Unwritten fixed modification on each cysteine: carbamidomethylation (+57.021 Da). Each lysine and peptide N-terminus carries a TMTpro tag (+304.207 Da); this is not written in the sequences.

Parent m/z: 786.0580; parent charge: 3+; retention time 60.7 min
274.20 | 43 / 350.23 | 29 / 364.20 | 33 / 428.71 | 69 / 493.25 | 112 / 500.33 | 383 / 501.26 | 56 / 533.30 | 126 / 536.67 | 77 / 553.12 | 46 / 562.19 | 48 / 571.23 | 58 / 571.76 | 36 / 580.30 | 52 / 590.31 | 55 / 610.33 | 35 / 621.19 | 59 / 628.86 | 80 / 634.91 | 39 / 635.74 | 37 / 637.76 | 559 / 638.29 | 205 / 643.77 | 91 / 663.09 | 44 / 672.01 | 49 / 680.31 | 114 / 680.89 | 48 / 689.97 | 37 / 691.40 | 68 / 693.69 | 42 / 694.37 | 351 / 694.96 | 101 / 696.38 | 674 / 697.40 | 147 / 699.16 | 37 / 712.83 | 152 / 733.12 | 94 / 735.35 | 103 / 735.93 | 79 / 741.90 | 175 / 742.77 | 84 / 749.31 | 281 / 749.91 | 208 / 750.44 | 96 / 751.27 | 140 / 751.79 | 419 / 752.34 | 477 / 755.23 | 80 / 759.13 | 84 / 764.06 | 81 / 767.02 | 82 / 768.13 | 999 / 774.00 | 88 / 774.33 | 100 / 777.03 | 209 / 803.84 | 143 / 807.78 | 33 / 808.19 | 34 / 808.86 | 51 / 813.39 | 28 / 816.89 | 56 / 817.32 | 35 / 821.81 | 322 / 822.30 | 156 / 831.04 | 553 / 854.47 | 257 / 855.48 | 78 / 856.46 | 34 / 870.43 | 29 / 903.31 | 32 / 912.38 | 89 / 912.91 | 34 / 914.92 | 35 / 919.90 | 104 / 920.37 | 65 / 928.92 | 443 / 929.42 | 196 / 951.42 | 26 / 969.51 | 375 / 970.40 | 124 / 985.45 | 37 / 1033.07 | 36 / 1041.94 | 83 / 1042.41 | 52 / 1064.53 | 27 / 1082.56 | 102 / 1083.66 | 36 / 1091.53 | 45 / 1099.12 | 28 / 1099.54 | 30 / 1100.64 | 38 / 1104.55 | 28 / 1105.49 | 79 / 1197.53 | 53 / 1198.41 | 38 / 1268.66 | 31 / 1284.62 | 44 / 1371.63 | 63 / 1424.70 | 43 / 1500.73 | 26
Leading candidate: LDGHEESSDIDGTPVPEVR
Match probability: 0.99
Mods: only the fixed ones; Chemical formula: C93[13C]7H159N25[15N]2O38; Precursor error: +0.3 ppm; Species: Streptomyces formicae; Observed mass: 2355.152 Da; Residues the ladder does not order: L1-D2, G12-T13, P14-V15, P16-E17
Peaks accounted for: y2 at 274.20; b4^2 at 364.20; b5^2 at 428.71; b6^2 at 493.25; y4 at 500.33; y4 iso1 at 501.26; b2 at 533.30; b8^2 at 580.30; b3 at 590.31; b9^2 at 637.76; b10^2 at 694.37; y6 at 696.38; y6 iso1 at 697.40; y14-18^2 at 741.90; b11^2 at 752.34; b13-18^2 at 821.81; b13^2 at 831.04; y8 at 854.47; y8 iso1 at 855.48; y17^2 at 912.38; b15-18^2 at 919.90; b15^2 at 928.92; y9 at 969.51; y9 iso1 at 970.40; b6 at 985.45; b17^2 at 1041.94; y10-18 at 1064.53; y10 at 1082.56; y10 iso1 at 1083.66; b18^2 at 1091.53; y11 at 1197.53; y11 iso1 at 1198.41; y12 at 1284.62; y13 at 1371.63; y14 at 1500.73

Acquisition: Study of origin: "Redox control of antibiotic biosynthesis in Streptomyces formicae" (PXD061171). The biological material was derived from Streptomyces formicae. Sample conditions: material: whole-cell biomass; medium: SFM agar; time: 5 days growth. The enzyme used for digestion was trypsin. Fragment spectra were generated by CID and measured on Orbitrap Eclipse. Fragments were measured at unit resolution, so match them within 0.5 m/z.